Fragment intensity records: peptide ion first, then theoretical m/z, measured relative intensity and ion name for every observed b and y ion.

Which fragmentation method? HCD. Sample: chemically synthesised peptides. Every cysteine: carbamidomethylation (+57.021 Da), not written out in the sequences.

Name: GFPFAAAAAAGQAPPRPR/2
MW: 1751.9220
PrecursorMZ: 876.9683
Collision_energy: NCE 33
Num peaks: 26
175.119 8 y1
205.097 2 b2
272.172 24 y2
302.150 11 b3
449.218 3 b4
510.789 2 y10²⁺
520.255 10 b5
581.826 7 y12²⁺
591.293 10 b6
622.378 28 y5
652.863 9 y14²⁺
662.330 4 b7
693.415 7 y6
733.367 11 b8
774.923 100 y16²⁺
848.458 7 y17²⁺
875.441 3 b10
878.495 14 y8
949.533 14 y9
1020.570 17 y10
1091.607 18 y11
1131.558 3 b13
1162.644 20 y12
1233.681 18 y13
1304.718 11 y14
1481.765 3 b16

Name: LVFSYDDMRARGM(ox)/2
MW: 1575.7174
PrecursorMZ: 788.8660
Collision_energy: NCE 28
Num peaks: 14
166.053 64 y1
213.160 63 b2
360.228 21 b3
369.181 90 y6²⁺
426.694 100 y7²⁺
450.213 22 y4
609.255 24 y10²⁺
677.832 53 b11²⁺
682.790 37 y11²⁺
706.343 43 b12²⁺
725.350 38 b6
732.324 25 y12²⁺
737.355 45 y6
840.377 22 b7

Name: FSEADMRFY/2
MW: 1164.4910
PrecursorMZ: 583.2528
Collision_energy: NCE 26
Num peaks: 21
182.081 11 y1
235.108 45 b2
329.150 9 y2
364.150 12 b3
366.163 1 y5²⁺
401.681 1 y6²⁺
419.182 4 b7²⁺
435.187 8 b4
466.203 3 y7²⁺
485.251 14 y3
492.716 3 b8²⁺
509.719 5 y8²⁺
550.214 5 b5
616.291 47 y4
681.255 1 b6
731.318 54 y5
802.355 78 y6
837.356 10 b7
931.398 100 y7
984.424 6 b8
1018.430 71 y8

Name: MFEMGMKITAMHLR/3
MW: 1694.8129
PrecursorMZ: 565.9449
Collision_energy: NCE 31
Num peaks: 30
175.119 16 y1
213.135 3 y3²⁺
278.655 4 y4²⁺
279.116 36 b2
288.203 8 y2
314.173 2 y5²⁺
364.697 5 y6²⁺
408.159 21 b3
421.239 4 y7²⁺
425.262 18 y3
485.287 15 y8²⁺
539.199 1 b4
550.807 5 y9²⁺
556.302 20 y4
579.318 34 y10²⁺
596.221 4 b5
627.340 28 y5
644.838 64 y11²⁺
709.359 100 y12²⁺
727.261 2 b6
728.387 80 y6
782.893 85 y13²⁺
841.471 45 y7
855.356 1 b7
968.440 1 b8
969.566 17 y8
1100.607 2 y9
1140.525 1 b10
1157.628 8 y10
1288.669 2 y11

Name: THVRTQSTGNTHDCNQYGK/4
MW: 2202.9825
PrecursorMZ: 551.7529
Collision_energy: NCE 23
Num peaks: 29
147.113 3 y1
204.134 4 y2
239.114 25 b2
247.645 1 b4²⁺
298.169 1 b5²⁺
338.182 2 b3
362.198 3 b6²⁺
367.198 2 y3
405.714 1 b7²⁺
440.885 8 b12³⁺
442.682 1 y7²⁺
479.227 11 b13³⁺
511.211 2 y8²⁺
541.771 4 b10²⁺
570.585 2 b15³⁺
570.909 2 y15³⁺
592.294 4 b11²⁺
613.271 9 b16³⁺
622.943 13 y16³⁺
647.267 3 y11²⁺
655.966 100 y17³⁺
686.633 5 b18³⁺
697.791 3 y12²⁺
701.652 4 y18³⁺
741.307 4 y13²⁺
769.330 4 y6
855.860 2 y15²⁺
884.357 8 y7
919.403 5 b16²⁺